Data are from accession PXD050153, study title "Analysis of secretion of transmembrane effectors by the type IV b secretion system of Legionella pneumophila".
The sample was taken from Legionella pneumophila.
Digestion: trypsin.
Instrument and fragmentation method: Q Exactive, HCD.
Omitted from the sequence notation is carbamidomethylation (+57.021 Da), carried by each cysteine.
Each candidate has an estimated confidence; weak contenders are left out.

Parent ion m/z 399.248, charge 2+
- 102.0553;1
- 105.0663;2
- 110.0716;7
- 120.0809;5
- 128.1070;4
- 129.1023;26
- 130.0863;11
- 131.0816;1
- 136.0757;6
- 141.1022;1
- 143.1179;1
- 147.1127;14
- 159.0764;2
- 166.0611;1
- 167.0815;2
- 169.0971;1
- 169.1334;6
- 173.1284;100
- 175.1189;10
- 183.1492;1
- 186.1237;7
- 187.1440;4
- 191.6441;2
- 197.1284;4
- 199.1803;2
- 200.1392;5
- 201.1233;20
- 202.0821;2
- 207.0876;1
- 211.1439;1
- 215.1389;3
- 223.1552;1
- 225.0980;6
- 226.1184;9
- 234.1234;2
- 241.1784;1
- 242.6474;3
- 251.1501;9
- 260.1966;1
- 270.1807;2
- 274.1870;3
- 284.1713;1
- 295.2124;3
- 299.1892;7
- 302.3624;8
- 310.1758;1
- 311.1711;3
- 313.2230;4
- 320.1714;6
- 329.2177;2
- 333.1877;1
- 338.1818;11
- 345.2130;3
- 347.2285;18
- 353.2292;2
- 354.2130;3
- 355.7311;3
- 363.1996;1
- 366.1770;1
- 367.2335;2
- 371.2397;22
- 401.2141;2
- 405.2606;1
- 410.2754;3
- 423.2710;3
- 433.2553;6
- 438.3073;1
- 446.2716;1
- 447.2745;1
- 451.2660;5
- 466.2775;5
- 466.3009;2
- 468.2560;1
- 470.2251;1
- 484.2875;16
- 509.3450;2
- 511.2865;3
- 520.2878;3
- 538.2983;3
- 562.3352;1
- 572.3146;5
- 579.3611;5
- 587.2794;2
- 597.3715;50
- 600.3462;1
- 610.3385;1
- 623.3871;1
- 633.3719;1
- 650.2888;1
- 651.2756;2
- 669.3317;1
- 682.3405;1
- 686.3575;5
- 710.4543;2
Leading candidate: SILHSIK
ID confidence: almost certain
Molecular formula: C36H64N10O10
Cleavage: one end was not made by the enzyme
Stretches of unproven order: none
Assignments: {"a2": 173.13, "y5": 597.37, "y1-H2O": 129.10, "b2": 201.12, "y3": 347.23, "y4": 484.29, "y1": 147.11, "int LHS": 338.18, "y1-NH3": 130.09, "int LH": 251.15, "H immonium": 110.07, "y5 2+": 299.19, "int HS": 225.10, "b4-H2O": 433.26, "int LHS-H2O": 320.17, "b4": 451.27, "y4-H2O": 466.28, "y5-H2O": 579.36, "a4": 423.27, "b5-H2O": 520.29, "y6 2+": 355.73, "b5": 538.30, "y4 2+": 242.65, "y3-H2O": 329.22, "y6": 710.45, "int LH-CO": 223.16, "y2": 260.20, "b6-H2O": 633.37, "int HS-H2O": 207.09}